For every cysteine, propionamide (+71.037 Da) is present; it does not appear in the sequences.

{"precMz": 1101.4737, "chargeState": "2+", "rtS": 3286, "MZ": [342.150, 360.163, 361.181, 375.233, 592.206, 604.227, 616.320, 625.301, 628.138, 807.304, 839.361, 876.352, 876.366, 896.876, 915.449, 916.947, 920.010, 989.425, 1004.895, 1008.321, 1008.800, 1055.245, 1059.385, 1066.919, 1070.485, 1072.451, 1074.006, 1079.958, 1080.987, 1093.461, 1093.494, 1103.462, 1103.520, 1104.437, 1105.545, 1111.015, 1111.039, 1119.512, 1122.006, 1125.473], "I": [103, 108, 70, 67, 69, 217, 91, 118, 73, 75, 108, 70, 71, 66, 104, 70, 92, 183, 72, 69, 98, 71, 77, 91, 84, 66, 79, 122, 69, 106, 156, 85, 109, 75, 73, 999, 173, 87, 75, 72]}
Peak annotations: 342.150: b3-18, 360.163: b3, 375.233: y3, 604.227: b5, 839.361: y7, 876.352: b8, 989.425: b9
Rank 1: (fo)-MTVDESGQLISCSM(ox)DDTVR [0.40]

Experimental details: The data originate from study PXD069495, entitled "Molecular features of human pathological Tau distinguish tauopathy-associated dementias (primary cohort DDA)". The analysed material came from Homo sapiens. Sample details: material: cerebral cortex; clinical group: chronic traumatic encephalopathy; extract: sarkosyl-insoluble fraction. Enzyme: trypsin. The instrument was timsTOF Pro.